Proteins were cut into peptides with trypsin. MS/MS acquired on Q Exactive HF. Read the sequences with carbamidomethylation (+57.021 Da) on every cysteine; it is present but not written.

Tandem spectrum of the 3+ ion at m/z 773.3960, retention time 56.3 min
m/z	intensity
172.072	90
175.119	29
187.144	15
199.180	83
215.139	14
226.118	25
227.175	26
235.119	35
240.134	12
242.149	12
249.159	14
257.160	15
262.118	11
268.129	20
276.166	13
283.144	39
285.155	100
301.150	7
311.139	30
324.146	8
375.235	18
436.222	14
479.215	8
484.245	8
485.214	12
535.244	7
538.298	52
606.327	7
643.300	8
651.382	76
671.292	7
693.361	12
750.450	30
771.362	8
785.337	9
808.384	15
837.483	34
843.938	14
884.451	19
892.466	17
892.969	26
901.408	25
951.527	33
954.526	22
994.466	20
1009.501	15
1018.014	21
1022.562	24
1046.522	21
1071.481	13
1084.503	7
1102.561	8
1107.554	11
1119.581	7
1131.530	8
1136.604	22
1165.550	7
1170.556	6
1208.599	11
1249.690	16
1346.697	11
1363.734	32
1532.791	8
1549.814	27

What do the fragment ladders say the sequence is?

Precursor m/z 773.3960 at 3+ works out to 2317.166 Da neutral mass.

y ions, from the C-terminus, starting at water plus a proton (19.018):
y1 175.119: +156.101 = R
y2 276.166: +101.047 = T
y3 375.235: +99.069 = V
y4 538.298: +163.063 = Y
y5 651.382: +113.084 = L/I
y6 750.450: +99.068 = V
y7 837.483: +87.033 = S
y8 951.527: +114.044 = N
y9 1022.562: +71.035 = A
y10 1136.604: +114.042 = N
y11 1249.690: +113.086 = L/I
y12 1363.734: +114.044 = N
y13 1549.814: +186.080 = W
The gap from the last y ion to the whole peptide (MH+) is 768.36, which corresponds to a gap, not read here

We read the b series from the N-terminus, starting from a proton (1.007):
b2 172.072: +171.065 = a gap that fits G + N (order open)
b3 285.155: +113.083 = L/I

Between the cleavages of b 285.155 and y 1549.814, by the precursor mass: 484.21 = a gap, not read here

From these steps alone: <gap 171.065>L<gap 484.21>WNLNANSVLYVTR. L stands for leucine or isoleucine, which have the same mass.

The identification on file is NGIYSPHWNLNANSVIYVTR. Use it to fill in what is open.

- NG: calculated 171.064, observed 171.065
- YSPH: calculated 484.207, observed 484.21
Its calculated mass is 2317.160 Da, and the precursor gives 2317.166.

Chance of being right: 99%
Fragment ions:
* 172.072 = b2
* 175.119 = y1
* 235.119 = internal PH
* 257.160 = a3
* 268.129 = b3-NH3
* 276.166 = y2
* 285.155 = b3
* 301.150 = internal NSV
* 324.146 = internal HW
* 375.235 = y3
* 485.214 = internal YSPH
* 535.244 = internal PHWN
* 538.298 = y4
* 651.382 = y5
* 750.450 = y6
* 837.483 = y7
* 843.938 = y14(2+)
* 892.466 = y15(2+)
* 892.969 = y15(2+) isotope
* 951.527 = y8
* 1022.562 = y9
* 1102.561 = y19(2+)
* 1119.581 = y10-NH3
* 1136.604 = y10
* 1165.550 = b10-NH3
* 1249.690 = y11
* 1346.697 = y12-NH3
* 1363.734 = y12
* 1532.791 = y13-NH3
* 1549.814 = y13